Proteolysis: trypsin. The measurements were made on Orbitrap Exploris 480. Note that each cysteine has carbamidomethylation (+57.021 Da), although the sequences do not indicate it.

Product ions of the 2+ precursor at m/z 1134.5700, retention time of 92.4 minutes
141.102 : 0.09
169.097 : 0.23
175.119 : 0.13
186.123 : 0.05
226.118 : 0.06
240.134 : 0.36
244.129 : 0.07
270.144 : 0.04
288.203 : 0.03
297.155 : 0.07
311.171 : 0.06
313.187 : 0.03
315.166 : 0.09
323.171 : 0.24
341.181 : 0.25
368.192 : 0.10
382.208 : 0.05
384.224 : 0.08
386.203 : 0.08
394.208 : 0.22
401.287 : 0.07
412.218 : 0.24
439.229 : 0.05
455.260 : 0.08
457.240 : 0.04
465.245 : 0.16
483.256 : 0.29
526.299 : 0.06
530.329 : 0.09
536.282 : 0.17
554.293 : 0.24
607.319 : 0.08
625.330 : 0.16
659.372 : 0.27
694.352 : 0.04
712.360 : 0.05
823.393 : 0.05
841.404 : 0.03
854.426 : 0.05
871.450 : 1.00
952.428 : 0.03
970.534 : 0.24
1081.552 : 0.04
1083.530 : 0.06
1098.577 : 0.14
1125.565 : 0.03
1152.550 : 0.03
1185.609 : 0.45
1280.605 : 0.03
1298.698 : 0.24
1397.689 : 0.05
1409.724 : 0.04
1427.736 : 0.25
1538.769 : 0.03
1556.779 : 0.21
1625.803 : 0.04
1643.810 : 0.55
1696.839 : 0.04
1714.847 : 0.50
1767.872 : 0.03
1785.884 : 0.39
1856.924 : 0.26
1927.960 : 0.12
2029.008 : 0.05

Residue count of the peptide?
Number of residues: 22.

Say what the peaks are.
y7 = 871.450, y14 = 1643.810, y15 = 1714.847, y10 = 1185.609, y16 = 1785.884, b3 = 240.134, b6 = 483.256, y5 = 659.372, y17 = 1856.924, b4 = 341.181, y12 = 1427.736, b7 = 554.293, b4-H2O = 323.171, y11 = 1298.698, b5 = 412.218, b2 = 169.097, b5-H2O = 394.208, y13 = 1556.779, b7-H2O = 536.282, b6-H2O = 465.245, b8 = 625.330, y9 = 1098.577, y1 = 175.119, y18 = 1927.960, internal SQV = 315.166, a2 = 141.102, y4 = 530.329, b8-H2O = 607.319, a5 = 384.224, a6 = 455.260, y3 = 401.287, internal AAT = 244.129, internal SQV-H2O = 297.155, b12 = 1083.530, a7 = 526.299, internal AAT-H2O = 226.118, b15 = 1397.689, y7-NH3 = 854.426, y19 = 2029.008, b10-H2O = 823.393, b9 = 712.360, b9-H2O = 694.352, y9-NH3 = 1081.552, y14-H2O = 1625.803, y12-H2O = 1409.724, y15-H2O = 1696.839, b10 = 841.404, b14-H2O = 1280.605, p-H2O++ = 1125.565, y13-H2O = 1538.769, y16-H2O = 1767.872, a4 = 313.187, b11-H2O = 952.428, y2 = 288.203, b13-H2O = 1152.550

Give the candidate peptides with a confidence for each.
PAATAAAASEELSQVPDEELLR (prob. 99%)

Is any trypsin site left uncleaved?
Zero.